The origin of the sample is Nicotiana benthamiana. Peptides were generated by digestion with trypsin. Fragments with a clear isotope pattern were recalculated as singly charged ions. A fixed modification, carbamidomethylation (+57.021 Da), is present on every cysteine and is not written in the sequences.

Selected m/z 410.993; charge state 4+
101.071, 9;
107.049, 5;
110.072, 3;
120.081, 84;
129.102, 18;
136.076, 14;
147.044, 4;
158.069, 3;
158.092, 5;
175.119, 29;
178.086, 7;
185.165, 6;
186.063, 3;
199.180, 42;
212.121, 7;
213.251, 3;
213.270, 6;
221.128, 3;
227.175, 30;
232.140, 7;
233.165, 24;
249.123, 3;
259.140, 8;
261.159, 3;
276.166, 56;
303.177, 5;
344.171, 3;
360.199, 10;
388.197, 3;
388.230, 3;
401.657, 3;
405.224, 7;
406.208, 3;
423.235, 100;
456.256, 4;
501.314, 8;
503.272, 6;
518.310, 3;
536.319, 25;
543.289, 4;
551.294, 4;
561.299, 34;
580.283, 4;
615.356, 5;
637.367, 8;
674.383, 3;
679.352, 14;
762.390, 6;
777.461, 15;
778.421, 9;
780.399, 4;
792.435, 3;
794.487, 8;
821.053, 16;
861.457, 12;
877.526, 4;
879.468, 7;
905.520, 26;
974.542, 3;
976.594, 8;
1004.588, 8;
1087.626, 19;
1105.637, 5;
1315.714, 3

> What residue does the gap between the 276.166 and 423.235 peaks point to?
Observed 147.069, residue mass 147.068, matched to phenylalanine (F).

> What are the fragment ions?
y(1) +R 175.119 | y(2) +T 276.166 | y(3) +F 423.235 | y(3)++ 212.121 | y(4) +L 536.319 | y(5) +T 637.367 | y(11) 1315.714 | b(2) +LL 227.175 | b(7) 777.461 | b(8) +Q 905.520 | b(9) +V 1004.588 | b(10) +T 1105.637 | y(1)-NH3 158.092 | y(2)-NH3 259.140 | y(3)-H2O 405.224 | y(3)-NH3 406.208 | y(4)-H2O 518.310 | b(10)-H2O 1087.626 | a(2) 199.180 | a(8) 877.526 | a(9) 976.594 | internal FT-CO 221.128 | internal LF-CO 233.165 | internal FT 249.123 | internal LF 261.159 | immonium Q 101.071 | immonium H 110.072 | immonium F 120.081

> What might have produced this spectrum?
LLVKEGHQVTLFTR
Confidence: high, 99%